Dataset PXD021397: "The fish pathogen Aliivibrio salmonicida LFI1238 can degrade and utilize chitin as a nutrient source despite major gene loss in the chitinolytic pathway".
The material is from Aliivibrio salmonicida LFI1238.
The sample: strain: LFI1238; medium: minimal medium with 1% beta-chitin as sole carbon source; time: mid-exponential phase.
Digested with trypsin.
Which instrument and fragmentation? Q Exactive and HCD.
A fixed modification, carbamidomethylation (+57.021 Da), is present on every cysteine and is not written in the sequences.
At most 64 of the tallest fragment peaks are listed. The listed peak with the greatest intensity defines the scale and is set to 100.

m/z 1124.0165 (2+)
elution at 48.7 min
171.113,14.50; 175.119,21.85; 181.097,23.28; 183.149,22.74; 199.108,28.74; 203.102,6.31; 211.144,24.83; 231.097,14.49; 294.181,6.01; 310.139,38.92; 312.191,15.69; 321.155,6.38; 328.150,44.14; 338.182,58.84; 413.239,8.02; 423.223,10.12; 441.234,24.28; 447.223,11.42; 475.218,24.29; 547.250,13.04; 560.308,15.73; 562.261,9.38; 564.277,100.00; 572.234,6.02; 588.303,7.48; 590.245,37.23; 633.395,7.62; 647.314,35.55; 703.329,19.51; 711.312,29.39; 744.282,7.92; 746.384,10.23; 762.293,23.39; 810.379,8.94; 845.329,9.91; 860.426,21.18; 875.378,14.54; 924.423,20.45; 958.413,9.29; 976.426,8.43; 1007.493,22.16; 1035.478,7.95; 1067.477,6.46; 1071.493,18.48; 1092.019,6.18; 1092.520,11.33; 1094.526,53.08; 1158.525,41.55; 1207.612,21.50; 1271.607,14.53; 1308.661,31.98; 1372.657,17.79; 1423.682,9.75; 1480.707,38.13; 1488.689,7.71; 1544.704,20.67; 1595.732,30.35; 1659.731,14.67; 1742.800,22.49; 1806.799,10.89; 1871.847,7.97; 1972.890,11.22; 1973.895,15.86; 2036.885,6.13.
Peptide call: IPTEFDGDTLSFNVM(ox)PEYR
Certainty: near certain
Modified residues: oxidation on M15; Error: -0.8 ppm; Organism: Aliivibrio salmonicida; Neutral mass: 2246.018 Da; Residues whose order the peaks leave open: G7-D8, P16-E17
What each peak is:
mz,ion
564.28,y4
338.18,y2
1094.53,y9-64
328.15,PTE internal
1158.53,y9
310.14,PTE-18 internal
1480.71,y13-64
590.25,PTEFD internal
647.31,y5-64
1308.66,y11-64
1595.73,y14-64
711.31,y5
199.11,PT internal
211.14,b2
475.22,PTEF internal
441.23,b4
181.10,PT-18 internal
183.15,a2
1742.80,y15-64
1007.49,y8-64
175.12,y1
1207.61,y10-64
860.43,y7-64
1544.70,y13
924.42,y7
703.33,b6
1071.49,y8
1372.66,y11
1973.90,y17-64 isotope
560.31,a5
312.19,b3
1659.73,y14
875.38,b8
1271.61,y10
171.11,PT-28 internal
231.10,TE internal
547.25,y4-17
1092.52,precursor-64^2 isotope
1972.89,y17-64
1806.80,y15
746.38,y6-64
423.22,b4-18
1423.68,y12-64
958.41,b9-18
810.38,y6
976.43,b9
413.24,a4
1871.85,y16-64
1035.48,y18-64^2
588.30,b5
1067.48,y18^2
321.16,y2-17
203.10,TE-28 internal
1092.02,precursor-64^2
2036.89,y17
294.18,b3-18